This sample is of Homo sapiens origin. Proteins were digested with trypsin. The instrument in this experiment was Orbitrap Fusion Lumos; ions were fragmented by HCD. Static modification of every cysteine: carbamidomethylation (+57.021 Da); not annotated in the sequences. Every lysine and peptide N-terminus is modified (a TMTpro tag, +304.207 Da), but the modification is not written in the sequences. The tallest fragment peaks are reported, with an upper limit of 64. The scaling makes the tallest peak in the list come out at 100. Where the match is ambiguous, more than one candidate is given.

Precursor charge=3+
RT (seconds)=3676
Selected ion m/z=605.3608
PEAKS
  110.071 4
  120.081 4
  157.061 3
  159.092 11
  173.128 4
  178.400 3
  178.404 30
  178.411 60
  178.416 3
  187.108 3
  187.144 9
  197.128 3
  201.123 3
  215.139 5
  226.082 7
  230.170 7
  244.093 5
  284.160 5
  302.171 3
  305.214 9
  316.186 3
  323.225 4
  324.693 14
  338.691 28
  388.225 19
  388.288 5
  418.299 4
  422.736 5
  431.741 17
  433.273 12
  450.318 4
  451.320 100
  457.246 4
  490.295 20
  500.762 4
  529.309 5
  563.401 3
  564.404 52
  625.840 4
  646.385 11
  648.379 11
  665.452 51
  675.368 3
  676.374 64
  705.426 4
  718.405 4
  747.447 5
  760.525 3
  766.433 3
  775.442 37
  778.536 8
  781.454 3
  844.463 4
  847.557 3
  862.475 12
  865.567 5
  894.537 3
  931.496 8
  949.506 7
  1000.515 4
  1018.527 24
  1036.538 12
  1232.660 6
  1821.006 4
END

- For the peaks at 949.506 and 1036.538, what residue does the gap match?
  Between the peaks lies a gap of 87.032, matching serine (S), for which the residue mass is 87.032.

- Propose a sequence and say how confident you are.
  * QGWVSSSLTLK (99%)

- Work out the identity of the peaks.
  W immonium (159.092), int. SL-CO (173.128), int. VS (187.108), int. LT-CO (187.144), int. LT-H2O (197.128), int. SL (201.123), int. LT (215.139), int. SLT-H2O (284.160), int. SLT (302.171), cleaved tag (305.214), b1 (433.273), y1 (451.320), b2 (490.295), y2 (564.404), a3 (648.379), y3 (665.452), b3 (676.374), a4 (747.447), y4-H2O (760.525), b4 (775.442), y4 (778.536), b5-H2O (844.463), y5-H2O (847.557), b5 (862.475), y5 (865.567), b6-H2O (931.496), b6 (949.506), b7-H2O (1018.527), b7 (1036.538), b9-H2O (1232.660)

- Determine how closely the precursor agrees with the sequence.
  The error is +0.6 ppm, given a calculated m/z of 605.3604.

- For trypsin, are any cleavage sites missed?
  Zero.

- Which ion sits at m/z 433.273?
  The ion at m/z 433.273 is b1, corresponding to the first residue (Q), charge 1+.

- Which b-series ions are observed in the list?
  b1, b2, b3, b4, b5, b6 and b7.